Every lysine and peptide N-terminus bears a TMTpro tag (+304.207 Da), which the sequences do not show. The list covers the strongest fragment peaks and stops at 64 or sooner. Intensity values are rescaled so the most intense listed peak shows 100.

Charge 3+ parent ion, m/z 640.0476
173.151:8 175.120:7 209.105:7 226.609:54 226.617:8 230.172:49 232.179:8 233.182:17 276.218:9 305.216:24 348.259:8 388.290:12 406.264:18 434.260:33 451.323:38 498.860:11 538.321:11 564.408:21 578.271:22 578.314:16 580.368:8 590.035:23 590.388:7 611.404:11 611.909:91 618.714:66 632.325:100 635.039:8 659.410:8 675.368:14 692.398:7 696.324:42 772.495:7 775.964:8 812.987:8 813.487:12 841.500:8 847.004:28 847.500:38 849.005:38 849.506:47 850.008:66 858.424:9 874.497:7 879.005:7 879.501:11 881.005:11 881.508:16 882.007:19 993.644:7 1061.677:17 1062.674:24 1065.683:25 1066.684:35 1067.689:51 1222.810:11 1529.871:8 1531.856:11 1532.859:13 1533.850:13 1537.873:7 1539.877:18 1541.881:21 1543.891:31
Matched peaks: 451.323 y1 | 564.408 y2 | 498.860 y3++ | 1222.810 y5 | 611.909 y5++ | 434.260 b1 | 696.324 b3 | 632.325 b3-CH4SO | 858.424 b5-CH4SO | 406.264 a1 | 618.714 precursor-CH4SO+++ | 305.216 intact tag
Match: EM[+15.9949]DPEKLK
P(correct): 99%
Other contenders: none close
Mods: oxidation on M2
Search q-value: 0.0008
Order taken from the database: M2-D3, P4-E5

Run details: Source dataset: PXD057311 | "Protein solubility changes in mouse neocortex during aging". Organism: Mus musculus. The sample: run type: fraction series; material: neocortex; fraction: basic pH fraction 64. The proteins had been digested by trypsin. Recorded with HCD fragmentation (instrument: Orbitrap Exploris 480).